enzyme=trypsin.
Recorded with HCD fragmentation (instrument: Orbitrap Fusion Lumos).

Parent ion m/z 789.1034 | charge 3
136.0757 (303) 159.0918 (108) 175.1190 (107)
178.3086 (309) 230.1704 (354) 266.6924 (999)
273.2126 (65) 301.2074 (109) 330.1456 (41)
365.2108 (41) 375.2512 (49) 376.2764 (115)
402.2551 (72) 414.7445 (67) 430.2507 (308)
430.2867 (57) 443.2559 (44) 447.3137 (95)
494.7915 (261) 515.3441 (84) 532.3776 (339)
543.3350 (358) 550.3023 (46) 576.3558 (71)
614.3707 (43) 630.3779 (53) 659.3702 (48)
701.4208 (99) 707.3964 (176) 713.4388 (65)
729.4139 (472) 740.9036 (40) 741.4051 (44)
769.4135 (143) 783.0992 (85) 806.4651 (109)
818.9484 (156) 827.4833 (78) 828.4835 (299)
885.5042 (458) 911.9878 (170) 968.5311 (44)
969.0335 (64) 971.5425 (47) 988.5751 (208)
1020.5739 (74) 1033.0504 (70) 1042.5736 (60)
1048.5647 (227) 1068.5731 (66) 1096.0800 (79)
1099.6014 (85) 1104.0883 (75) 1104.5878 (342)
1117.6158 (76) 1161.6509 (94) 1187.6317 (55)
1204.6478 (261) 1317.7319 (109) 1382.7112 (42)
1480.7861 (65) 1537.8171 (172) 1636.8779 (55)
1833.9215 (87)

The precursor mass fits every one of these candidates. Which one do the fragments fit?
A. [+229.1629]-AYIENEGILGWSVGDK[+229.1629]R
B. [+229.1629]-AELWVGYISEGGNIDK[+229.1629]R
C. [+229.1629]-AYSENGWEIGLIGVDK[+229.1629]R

B ([+229.1629]-AELWVGYISEGGNIDK[+229.1629]R). Matched b and y ion counts: 8 for A, 27 for B and 9 for C.

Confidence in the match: confident
Annotated peaks: 136.08 Imm-Y | 159.09 Imm-W | 175.12 y(1) | 230.17 tag ion | 266.69 y(2) 2+ | 273.21 a(1) | 301.21 b(1) | 402.26 a(2) | 430.25 b(2) | 494.79 y(7) 2+ | 515.34 a(3) | 532.38 y(2) | 543.34 b(3) | 550.30 y(8)-H2O 2+ | 630.38 y(3)-NH3 | 659.37 y(10) 2+ | 701.42 a(4) | 729.41 b(4) | 740.90 y(11) 2+ | 741.41 y(11) 2+ 13C | 769.41 y(12) 2+ | 783.10 precursor-H2O 3+ | 818.95 y(13) 2+ | 828.48 b(5) | 885.50 b(6) | 911.99 y(14) 2+ | 968.53 y(15) 2+ | 969.03 y(15) 2+ 13C | 971.54 y(7)-NH3 | 988.58 y(7) | 1020.57 a(7) | 1033.05 y(16) 2+ | 1048.56 b(7) | 1099.60 y(8)-H2O | 1117.62 y(8) | 1161.65 b(8) | 1187.63 y(9)-NH3 | 1204.65 y(9) | 1317.73 y(10) | 1480.79 y(11) | 1537.82 y(12) | 1636.88 y(13) | 1833.92 b(15)
Apparently also in the isolation window: [+229.1629]-LSPSVNTNGPYSLVMEAK[+229.1629], 3+, precursor 789.10. Ions: 376.28 y(1) | 430.29 b(2) | 447.31 y(2) | 576.36 y(3) | 614.37 b(4) | 707.40 y(4) | 713.44 b(5) | 806.47 y(5) | 827.48 b(6) | 1042.57 b(8)